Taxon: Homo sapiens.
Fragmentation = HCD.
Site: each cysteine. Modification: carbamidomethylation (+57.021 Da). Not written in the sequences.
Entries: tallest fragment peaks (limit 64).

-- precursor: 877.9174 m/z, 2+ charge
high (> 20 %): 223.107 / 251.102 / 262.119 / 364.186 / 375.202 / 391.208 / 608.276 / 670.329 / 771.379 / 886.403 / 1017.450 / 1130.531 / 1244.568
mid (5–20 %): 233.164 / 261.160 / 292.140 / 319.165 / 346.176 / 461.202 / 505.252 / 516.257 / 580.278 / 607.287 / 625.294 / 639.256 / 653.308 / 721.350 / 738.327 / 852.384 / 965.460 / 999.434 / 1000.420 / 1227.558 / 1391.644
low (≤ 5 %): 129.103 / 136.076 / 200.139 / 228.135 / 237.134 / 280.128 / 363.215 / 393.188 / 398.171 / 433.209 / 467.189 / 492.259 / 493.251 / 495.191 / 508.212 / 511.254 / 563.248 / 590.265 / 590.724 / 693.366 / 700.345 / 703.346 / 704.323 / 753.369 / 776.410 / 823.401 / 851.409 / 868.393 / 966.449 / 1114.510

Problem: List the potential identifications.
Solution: SYLFNIMDTPGHVNF
Conf.: 0.99

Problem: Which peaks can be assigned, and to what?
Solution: immonium Y = 136.076, int NI-CO = 200.139, a2 = 223.107, int NI = 228.135, int LF-CO = 233.164, int HV = 237.134, b2 = 251.102, int LF = 261.160, y2-H2O = 262.119, y2 = 280.128, int PGH = 292.140, b3-H2O = 346.176, b3 = 364.186, int LFN = 375.202, int PGHV = 391.208, int TPGH = 393.188, int IMDT = 461.202, int PGHVN = 505.252, b4 = 511.254, y4 = 516.257, b5-H2O = 607.287, b5-NH3 = 608.276, b5 = 625.294, y6-NH3 = 653.308, y6 = 670.329, b6-NH3 = 721.350, y7-H2O = 753.369, y7 = 771.379, b7-H2O = 851.409, b7-NH3 = 852.384, y8-H2O = 868.393, y8 = 886.403, b8-H2O = 966.449, y9-H2O = 999.434, y9-NH3 = 1000.420, y9 = 1017.450, y10 = 1130.531, y11-NH3 = 1227.558, y11 = 1244.568, y12 = 1391.644

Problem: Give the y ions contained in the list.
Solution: y2, y4, y6, y7, y8, y9, y10, y11 and y12.